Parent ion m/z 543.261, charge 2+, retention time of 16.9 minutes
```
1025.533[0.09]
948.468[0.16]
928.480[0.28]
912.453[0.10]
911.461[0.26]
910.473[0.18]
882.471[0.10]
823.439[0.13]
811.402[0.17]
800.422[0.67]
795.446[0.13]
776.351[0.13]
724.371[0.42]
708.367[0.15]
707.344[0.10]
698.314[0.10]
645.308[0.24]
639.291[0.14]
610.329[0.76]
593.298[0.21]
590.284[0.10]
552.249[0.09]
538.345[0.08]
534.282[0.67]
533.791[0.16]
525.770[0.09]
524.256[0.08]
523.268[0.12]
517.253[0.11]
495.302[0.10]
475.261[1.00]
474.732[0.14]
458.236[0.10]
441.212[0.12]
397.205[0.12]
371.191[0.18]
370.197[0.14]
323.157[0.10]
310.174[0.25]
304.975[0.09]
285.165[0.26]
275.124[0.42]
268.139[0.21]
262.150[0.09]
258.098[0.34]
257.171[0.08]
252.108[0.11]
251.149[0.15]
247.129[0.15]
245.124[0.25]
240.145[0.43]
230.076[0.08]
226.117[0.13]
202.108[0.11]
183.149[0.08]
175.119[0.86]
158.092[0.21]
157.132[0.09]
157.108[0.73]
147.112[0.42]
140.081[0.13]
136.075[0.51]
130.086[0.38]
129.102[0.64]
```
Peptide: HHLEQMYK (very strong, 99%)
Modifications: none; Calculated monoisotopic mass: 1084.5124 Da; Bonds covered: 7 of 7; Source protein: Transmembrane protein 201 (Tmem201, A2A8U2); Taxon: Mus musculus; Neutral mass: 1084.507 Da; Order taken from the database: none
Peak labels: y1-H2O = 129.102; Imm-Y = 136.075; b2 = 275.124; y1 = 147.112; y1-NH3 = 130.086; y2 = 310.174; b5 = 645.308; internal LEQ = 371.191; y6 = 811.402; y7 = 948.468; a2 = 247.129; b3-H2O = 370.197; y7++ = 474.732; b6 = 776.351; y3 = 441.212; b4 = 517.253; y5 = 698.314; b5++ = 323.157; y4-NH3 = 552.249

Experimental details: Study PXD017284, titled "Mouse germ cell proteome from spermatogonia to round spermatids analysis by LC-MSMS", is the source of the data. This one is from Mus musculus. Protein cleavage by trypsin. Spectra were acquired by HCD fragmentation; the instrument was Q Exactive HF.